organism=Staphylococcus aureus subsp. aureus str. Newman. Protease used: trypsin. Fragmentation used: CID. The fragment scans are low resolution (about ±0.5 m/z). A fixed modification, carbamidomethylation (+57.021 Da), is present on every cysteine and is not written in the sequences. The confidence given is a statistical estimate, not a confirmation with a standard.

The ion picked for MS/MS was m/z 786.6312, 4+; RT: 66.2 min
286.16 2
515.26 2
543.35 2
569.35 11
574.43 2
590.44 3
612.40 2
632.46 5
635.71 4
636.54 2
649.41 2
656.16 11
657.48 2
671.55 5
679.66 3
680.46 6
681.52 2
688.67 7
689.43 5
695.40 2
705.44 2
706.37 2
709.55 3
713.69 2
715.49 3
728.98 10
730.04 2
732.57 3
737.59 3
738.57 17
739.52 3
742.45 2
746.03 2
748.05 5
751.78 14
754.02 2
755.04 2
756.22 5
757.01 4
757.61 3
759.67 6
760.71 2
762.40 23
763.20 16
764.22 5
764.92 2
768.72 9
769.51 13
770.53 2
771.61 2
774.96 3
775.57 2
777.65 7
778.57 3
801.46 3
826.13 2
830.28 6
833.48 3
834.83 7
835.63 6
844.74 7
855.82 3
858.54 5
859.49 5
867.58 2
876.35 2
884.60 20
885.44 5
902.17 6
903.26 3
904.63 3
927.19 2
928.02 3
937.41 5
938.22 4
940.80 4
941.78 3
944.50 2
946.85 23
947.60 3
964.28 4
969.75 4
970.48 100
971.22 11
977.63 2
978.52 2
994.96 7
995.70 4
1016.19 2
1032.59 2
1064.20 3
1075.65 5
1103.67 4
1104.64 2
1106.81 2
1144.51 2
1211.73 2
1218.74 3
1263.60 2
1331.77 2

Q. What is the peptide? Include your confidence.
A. VK(+8)AGEYSDCHDADLVVICAGAAQK(+8)PGETR(+10) (confidence 0.99)

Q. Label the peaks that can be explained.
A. y27³⁺ at 970.48, y26³⁺ at 946.85, b16²⁺ or y24³⁺ at 884.60, y14²⁺ at 738.57, y5 at 569.35, b6 at 656.16, b13²⁺ at 728.98, y17²⁺ at 902.17, b8 at 858.54, y11 at 1103.67, y7 at 833.48, y8 at 904.63, y6 at 705.44, y2 at 286.16, y12 at 1263.60, y11 isotope at 1104.64